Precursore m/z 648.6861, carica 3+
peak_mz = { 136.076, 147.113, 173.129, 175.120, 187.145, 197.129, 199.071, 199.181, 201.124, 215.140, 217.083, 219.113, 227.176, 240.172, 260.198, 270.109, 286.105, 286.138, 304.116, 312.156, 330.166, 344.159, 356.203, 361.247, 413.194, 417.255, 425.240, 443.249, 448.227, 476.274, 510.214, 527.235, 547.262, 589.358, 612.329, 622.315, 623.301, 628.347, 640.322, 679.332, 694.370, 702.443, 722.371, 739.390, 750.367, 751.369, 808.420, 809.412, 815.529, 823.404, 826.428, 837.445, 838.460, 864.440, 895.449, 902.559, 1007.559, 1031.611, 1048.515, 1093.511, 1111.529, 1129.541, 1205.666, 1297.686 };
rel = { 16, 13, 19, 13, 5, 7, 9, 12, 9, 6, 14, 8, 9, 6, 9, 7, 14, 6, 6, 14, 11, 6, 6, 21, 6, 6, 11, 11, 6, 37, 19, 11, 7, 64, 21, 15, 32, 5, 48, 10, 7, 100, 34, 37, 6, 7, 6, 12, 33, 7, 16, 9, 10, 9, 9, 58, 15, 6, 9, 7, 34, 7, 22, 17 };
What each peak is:
702.443 → y6+
589.358 → y5+
902.559 → y8+
640.322 → b5+
739.390 → b6+
476.274 → y4+
722.371 → b6-NH3+
1111.529 → b10-H2O+
815.529 → y7+
623.301 → b5-NH3+
1205.666 → y11+
612.329 → a5+
361.247 → y3+
510.214 → b4-NH3+
173.129 → internal SL-CO
826.428 → b7+
622.315 → b5-H2O+
312.156 → internal ESL-H2O
286.105 → internal SSE-H2O
217.083 → internal SE
147.113 → y1+
199.181 → internal LL-CO
443.249 → internal ESLL
527.235 → b4+
330.166 → internal ESL
199.071 → internal SE-H2O
201.124 → internal SL
227.176 → internal LL
895.449 → b8-H2O+
260.198 → y2+
197.129 → internal TL-H2O
1129.541 → b10+
448.227 → b8-H2O++
215.140 → internal TL
413.194 → b3+
304.116 → internal SSE
808.420 → b7-H2O+
1031.611 → y9+
187.145 → internal TL-CO
Suggested sequence: QFHNLVSSESLLIDTLK [very strong]
Modifications: none
Source protein: mannose-1-phosphate guanylyltransferase (HWQ14_12995, A0A7H8UFG3)
Protein positions: 26-42
Neutral mass: 1943.036 Da
Order not fixed by the main ion series: Q1-H3

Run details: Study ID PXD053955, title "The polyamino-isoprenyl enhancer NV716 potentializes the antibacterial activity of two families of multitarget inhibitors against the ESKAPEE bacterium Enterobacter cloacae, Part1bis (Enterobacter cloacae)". Species sampled: Enterobacter cloacae. Conditions of this sample: strain: ATCC 23355; material: cell lysate; extract: streptavidin enrichment of click-labelled proteins. The peptides result from digestion with trypsin. Which instrument? Q Exactive Plus. The peak lists were processed by MaxQuant, which moves fragments of known charge to their 1+ m/z.